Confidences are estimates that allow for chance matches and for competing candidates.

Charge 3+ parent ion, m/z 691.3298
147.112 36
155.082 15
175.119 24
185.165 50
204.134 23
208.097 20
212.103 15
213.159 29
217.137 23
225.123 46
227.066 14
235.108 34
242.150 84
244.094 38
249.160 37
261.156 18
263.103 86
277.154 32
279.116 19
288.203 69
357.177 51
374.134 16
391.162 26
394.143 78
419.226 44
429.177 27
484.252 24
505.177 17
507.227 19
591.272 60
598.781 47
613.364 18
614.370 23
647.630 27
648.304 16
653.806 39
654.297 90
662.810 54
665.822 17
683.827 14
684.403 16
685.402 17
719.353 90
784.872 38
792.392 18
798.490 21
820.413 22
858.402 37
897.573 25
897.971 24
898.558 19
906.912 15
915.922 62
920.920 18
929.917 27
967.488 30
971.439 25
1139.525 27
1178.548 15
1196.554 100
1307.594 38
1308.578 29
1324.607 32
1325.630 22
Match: IQDFMIQGGDFTKGDGTGGK
Estimated confidence: almost certain, 99%
Modified residues: none
Molecular formula: C89H138N24O31S
Precursor mass error: -0.2 ppm
Matched intensity: 65%
Backbone bonds with an ion: 14 of 19
Protein: Peptidyl-prolyl cis-trans isomerase (NEMVEDRAFT_v1g191841, A7SNV5)
Position in protein: 80-99
Species: Nematostella vectensis
Precursor neutral mass: 2070.968 Da
Peptide ends: one end was not made by the enzyme
Order taken from the database: I1-Q2, G9-D10, T12-K13, G14-D15, G16-T17
Labelled peaks:
147.112 36 y1+
155.082 15 ?
175.119 24 ?
185.165 50 ?
204.134 23 y2+
208.097 20 ?
212.103 15 ?
213.159 29 ?
217.137 23 ?
225.123 46 b2-NH3+
227.066 14 ?
235.108 34 int DF-CO
242.150 84 b2+
244.094 38 int QD
249.160 37 ?
261.156 18 y3+
263.103 86 int DF
277.154 32 ?
279.116 19 int FM
288.203 69 ?
357.177 51 b3+
374.134 16 ?
391.162 26 int QDF
394.143 78 int DFM
419.226 44 y5+
429.177 27 ?
484.252 24 ?
505.177 17 ?
507.227 19 int DFMI
591.272 60 y7+
598.781 47 y13++
613.364 18 ?
614.370 23 ?
647.630 27 ?
648.304 16 ?
653.806 39 y14-H2O++
654.297 90 y14-NH3++
662.810 54 y14++
665.822 17 ?
683.827 14 ?
684.403 16 ?
685.402 17 ?
719.353 90 y15++
784.872 38 y16++
792.392 18 ?
798.490 21 ?
820.413 22 y9+
858.402 37 y17++
897.573 25 ?
897.971 24 ?
898.558 19 ?
906.912 15 y18-H2O++
915.922 62 y18++
920.920 18 ?
929.917 27 ?
967.488 30 y10+
971.439 25 y19-NH3++
1139.525 27 y12+
1178.548 15 y13-H2O+
1196.554 100 y13+
1307.594 38 y14-NH3+
1308.578 29 ?
1324.607 32 y14+
1325.630 22 ?

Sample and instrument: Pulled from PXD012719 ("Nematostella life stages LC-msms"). The sample was taken from Nematostella vectensis. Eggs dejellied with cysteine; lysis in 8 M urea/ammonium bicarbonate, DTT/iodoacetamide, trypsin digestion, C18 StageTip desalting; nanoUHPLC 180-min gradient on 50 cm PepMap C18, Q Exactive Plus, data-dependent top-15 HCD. For digestion, trypsin was used. Fragmented by HCD.